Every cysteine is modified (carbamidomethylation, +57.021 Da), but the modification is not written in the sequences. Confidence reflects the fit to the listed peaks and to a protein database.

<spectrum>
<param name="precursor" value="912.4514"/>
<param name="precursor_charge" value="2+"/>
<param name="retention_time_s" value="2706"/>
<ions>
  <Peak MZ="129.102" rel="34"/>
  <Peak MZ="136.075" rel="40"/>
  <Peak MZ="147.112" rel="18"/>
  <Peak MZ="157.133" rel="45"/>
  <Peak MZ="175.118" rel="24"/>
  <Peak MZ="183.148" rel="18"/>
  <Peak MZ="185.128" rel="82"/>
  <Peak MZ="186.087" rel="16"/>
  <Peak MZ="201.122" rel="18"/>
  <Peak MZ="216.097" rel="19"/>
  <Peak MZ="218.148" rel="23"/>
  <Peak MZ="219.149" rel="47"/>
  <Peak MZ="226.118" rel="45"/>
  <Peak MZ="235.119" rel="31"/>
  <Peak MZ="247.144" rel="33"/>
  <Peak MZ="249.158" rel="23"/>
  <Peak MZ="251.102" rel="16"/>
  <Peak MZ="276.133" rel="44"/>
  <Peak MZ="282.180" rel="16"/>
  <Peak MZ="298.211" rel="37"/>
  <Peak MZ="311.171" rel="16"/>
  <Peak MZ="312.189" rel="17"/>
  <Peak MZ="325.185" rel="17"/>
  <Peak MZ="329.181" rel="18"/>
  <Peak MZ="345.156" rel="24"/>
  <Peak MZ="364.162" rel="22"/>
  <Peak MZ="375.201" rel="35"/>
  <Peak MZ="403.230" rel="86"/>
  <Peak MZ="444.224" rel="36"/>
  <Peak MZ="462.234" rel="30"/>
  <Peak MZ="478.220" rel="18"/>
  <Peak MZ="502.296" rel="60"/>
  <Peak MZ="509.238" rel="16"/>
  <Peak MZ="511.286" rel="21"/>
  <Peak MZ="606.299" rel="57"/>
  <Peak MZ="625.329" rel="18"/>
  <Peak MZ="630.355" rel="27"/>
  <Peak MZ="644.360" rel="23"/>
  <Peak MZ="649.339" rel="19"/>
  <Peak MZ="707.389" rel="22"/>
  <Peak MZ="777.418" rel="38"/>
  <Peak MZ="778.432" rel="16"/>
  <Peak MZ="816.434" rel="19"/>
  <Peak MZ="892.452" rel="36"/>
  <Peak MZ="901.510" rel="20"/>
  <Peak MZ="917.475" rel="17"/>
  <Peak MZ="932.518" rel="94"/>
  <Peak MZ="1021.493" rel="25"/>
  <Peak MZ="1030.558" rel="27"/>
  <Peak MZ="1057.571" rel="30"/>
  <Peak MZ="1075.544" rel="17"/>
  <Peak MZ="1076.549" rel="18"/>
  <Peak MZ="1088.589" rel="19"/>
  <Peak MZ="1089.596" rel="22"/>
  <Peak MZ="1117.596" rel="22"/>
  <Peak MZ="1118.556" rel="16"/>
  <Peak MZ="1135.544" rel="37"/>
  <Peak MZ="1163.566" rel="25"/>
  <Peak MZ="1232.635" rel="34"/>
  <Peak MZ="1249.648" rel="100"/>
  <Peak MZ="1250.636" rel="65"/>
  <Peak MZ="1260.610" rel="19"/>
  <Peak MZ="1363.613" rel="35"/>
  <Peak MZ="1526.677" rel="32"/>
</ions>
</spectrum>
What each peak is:
147.112 → y1 +K
218.148 → y2 +A
403.230 → y4 +GQ
502.296 → y5 +V
630.355 → y6 +Q
777.418 → y7 +F
892.452 → y8 +D
1021.493 → y9 +E
1135.544 → y10 +N
1363.613 → y12 +NN
1526.677 → y13 +Y
185.128 → b2 +AI
298.211 → b3 +I
129.102 → y1-H2O
201.122 → y2-NH3
329.181 → y3-NH3
157.133 → a2
375.201 → internal FQV
136.075 → Y immonium
Peptide: AIIYNNNEDFQVGQAK (99%)
Chemical formula: C80H122N22O27
Calculated monoisotopic mass: 1822.8850 Da
Precursor mass error: +1.8 ppm
Bonds covered: 12 of 15
Protein match: Transketolase (TKT, P29401)
Residues: 478-493
Organism: Homo sapiens
Observed mass: 1822.888 Da
Specificity: one end was not made by the enzyme

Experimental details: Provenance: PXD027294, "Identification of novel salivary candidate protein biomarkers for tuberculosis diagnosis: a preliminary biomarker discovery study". Species sampled: Homo sapiens. The sample: material: saliva. Proteolytic enzyme: trypsin. Tandem mass spectra were obtained on Q Exactive by means of HCD fragmentation.